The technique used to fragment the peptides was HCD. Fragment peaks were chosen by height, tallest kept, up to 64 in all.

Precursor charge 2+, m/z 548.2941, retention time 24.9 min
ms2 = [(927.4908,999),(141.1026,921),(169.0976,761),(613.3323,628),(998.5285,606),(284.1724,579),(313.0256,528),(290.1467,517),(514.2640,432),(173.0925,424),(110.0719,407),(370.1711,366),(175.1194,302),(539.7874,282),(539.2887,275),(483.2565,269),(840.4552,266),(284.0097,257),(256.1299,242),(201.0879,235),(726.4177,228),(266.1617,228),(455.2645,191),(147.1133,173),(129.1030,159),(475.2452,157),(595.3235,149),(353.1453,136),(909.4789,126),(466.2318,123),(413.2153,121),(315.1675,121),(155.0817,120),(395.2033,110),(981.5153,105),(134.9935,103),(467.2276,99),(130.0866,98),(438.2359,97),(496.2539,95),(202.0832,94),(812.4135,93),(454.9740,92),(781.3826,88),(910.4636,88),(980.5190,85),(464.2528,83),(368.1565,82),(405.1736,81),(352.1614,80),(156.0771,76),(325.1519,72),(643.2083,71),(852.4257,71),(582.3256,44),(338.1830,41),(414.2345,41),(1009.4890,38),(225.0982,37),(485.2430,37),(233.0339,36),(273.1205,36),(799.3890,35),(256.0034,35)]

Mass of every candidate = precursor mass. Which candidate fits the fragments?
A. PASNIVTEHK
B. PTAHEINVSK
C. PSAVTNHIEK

Option A: PASNIVTEHK. Matched ions (b and y): 17 for A, 3 for B and 5 for C.

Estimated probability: 99%
Fragment annotation: 147.1133 [y(1)] | 284.1724 [y(2)] | 413.2153 [y(3)] | 514.2640 [y(4)] | 613.3323 [y(5)] | 726.4177 [y(6)] | 840.4552 [y(7)] | 927.4908 [y(8)] | 464.2528 [y(8)++] | 998.5285 [y(9)] | 169.0976 [b(2)] | 256.1299 [b(3)] | 370.1711 [b(4)] | 483.2565 [b(5)] | 582.3256 [b(6)] | 812.4135 [b(8)] | 475.2452 [b(9)++] | 129.1030 [y(1)-H2O] | 130.0866 [y(1)-NH3] | 266.1617 [y(2)-H2O] | 395.2033 [y(3)-H2O] | 496.2539 [y(4)-H2O] | 595.3235 [y(5)-H2O] | 909.4789 [y(8)-H2O] | 910.4636 [y(8)-NH3] | 980.5190 [y(9)-H2O] | 352.1614 [b(4)-H2O] | 353.1453 [b(4)-NH3] | 466.2318 [b(5)-NH3] | 141.1026 [a(2)] | 455.2645 [a(5)] | 539.2887 [precursor-H2O++] | 202.0832 [SN internal] | 273.1205 [ASN internal] | 315.1675 [SNI internal] | 368.1565 [TEH internal] | 414.2345 [SNIV internal] | 467.2276 [VTEH internal] | 110.0719 [Imm-H] | 539.7874 [precursor-H2O++ isotope] | 981.5153 [y(9)-H2O isotope]